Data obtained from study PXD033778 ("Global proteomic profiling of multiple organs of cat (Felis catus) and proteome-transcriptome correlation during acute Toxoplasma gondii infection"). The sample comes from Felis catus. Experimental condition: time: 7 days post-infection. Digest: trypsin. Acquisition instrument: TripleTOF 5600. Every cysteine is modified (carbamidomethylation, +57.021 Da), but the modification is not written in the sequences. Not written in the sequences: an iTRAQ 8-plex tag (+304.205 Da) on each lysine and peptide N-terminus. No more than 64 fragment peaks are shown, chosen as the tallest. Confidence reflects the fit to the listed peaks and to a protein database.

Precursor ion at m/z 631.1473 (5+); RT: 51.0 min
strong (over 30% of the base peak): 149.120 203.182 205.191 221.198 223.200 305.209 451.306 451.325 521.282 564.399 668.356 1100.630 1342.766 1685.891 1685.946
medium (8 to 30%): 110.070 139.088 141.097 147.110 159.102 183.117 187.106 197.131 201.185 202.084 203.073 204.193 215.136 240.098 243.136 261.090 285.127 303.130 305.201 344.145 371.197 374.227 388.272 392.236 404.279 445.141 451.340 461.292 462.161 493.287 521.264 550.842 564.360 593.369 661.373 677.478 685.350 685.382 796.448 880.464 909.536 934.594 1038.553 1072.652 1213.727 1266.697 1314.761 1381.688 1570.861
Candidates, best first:
* SEFKLELDDVTSNMEQIIK - 99%
Mods: only the fixed ones
Monoisotopic mass: 3150.7250 Da
Precursor mass error: -7.9 ppm
Backbone bonds with an ion: 11 of 18
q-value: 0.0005
From protein: Myosin-7 (MYH7, A0ABI7YM36)
Taxon: Felis catus
Order not shown by the fragments: S1-E2, L7-D9, V10-T11, S12-M14, E15-Q16
Fragment matches: TSN internal (303.130) | intact tag (305.209) | LDD internal (344.145) | y1 (451.325) | SNME internal (462.161) | a2 (493.287) | b2 (521.282) | b4 2+ (550.842) | y2 (564.399) | b3 (668.356) | y3 (677.478) | y5 (934.594) | b5 (1213.727) | y8 (1266.697) | b6 (1342.766) | b9 (1685.946)